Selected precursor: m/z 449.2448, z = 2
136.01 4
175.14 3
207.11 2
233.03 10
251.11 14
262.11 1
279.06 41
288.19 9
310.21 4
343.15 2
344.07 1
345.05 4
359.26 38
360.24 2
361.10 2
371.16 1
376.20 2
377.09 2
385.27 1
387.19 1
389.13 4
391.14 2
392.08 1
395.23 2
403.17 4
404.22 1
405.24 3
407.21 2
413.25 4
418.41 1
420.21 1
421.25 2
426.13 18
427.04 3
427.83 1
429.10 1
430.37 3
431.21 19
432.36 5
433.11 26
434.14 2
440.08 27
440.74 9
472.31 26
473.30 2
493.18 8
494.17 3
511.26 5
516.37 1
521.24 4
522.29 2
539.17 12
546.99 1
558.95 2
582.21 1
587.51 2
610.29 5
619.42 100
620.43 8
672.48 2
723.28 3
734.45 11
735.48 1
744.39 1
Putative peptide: YDFLALR
Probability: 0.99
Modifications: none
Theoretical neutral mass: 896.4756 Da
Explained intensity: 69%
Bonds covered: 6 of 6
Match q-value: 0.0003
Order not shown by the fragments: none
Matched peaks:
136.01 4 none
175.14 3 y1
207.11 2 none
233.03 10 none
251.11 14 a2
262.11 1 none
279.06 41 b2
288.19 9 y2
310.21 4 y5++
343.15 2 none
344.07 1 none
345.05 4 none
359.26 38 y3
360.24 2 y3 13C
361.10 2 none
371.16 1 none
376.20 2 none
377.09 2 none
385.27 1 none
387.19 1 none
389.13 4 none
391.14 2 none
392.08 1 none
395.23 2 none
403.17 4 none
404.22 1 none
405.24 3 none
407.21 2 none
413.25 4 none
418.41 1 none
420.21 1 none
421.25 2 none
426.13 18 b3
427.04 3 b3 13C
427.83 1 none
429.10 1 none
430.37 3 none
431.21 19 none
432.36 5 none
433.11 26 none
434.14 2 none
440.08 27 p-H2O++
440.74 9 none
472.31 26 y4
473.30 2 y4 13C
493.18 8 none
494.17 3 none
511.26 5 a4
516.37 1 none
521.24 4 b4-H2O
522.29 2 b4-H2O 13C
539.17 12 b4
546.99 1 none
558.95 2 none
582.21 1 none
587.51 2 none
610.29 5 b5
619.42 100 y5
620.43 8 y5 13C
672.48 2 none
723.28 3 b6
734.45 11 y6
735.48 1 y6 13C
744.39 1 none

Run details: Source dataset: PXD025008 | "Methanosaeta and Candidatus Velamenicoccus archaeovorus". Experimental condition: run type: fraction series; organism: Methanosaeta and Candidatus Velamenicoccus archaeovorus (enrichment culture); material: cells; medium: methanogenic medium with limonene as carbon source; fraction: gel slice 02. Protein cleavage by trypsin. Spectra were recorded on LTQ Orbitrap Velos using CID fragmentation. MS2 resolution: low (0.5 m/z tolerance).